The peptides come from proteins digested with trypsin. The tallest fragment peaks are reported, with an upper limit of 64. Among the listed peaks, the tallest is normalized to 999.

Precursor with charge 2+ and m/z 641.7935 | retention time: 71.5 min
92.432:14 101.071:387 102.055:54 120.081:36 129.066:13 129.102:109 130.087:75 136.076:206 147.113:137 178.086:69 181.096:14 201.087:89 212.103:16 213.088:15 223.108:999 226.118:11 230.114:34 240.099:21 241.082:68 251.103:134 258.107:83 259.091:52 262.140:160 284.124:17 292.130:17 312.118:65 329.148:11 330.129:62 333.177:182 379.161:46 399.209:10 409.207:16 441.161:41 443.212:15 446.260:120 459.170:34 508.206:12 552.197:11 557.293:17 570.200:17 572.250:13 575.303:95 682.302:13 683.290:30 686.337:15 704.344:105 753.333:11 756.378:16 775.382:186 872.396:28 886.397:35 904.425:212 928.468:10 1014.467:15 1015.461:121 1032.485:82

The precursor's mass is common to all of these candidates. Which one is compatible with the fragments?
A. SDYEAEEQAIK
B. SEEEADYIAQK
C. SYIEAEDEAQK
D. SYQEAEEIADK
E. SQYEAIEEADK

D, namely SYQEAEEIADK. Compare the matched b and y ions: 1 for A, 1 for B, 3 for C, 12 for D and 8 for E.

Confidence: confident
What each peak is:
mz,ion
147.11,y1
262.14,y2
333.18,y3
446.26,y4
575.30,y5
704.34,y6
775.38,y7
904.43,y8
1032.49,y9
251.10,b2
379.16,b3
508.21,b4
129.10,y1-H2O
130.09,y1-NH3
557.29,y5-H2O
686.34,y6-H2O
1014.47,y9-H2O
1015.46,y9-NH3
223.11,a2
201.09,int(EA)
230.11,int(QE-CO)
240.10,int(QE-H2O)
241.08,int(EE-H2O)
258.11,int(QE)
259.09,int(EE)
292.13,int(YQ)
312.12,int(EAE-H2O)
329.15,int(QEA)
330.13,int(EAE)
443.21,int(AEEI)
459.17,int(EAEE)
101.07,imm Q
102.06,imm E
136.08,imm Y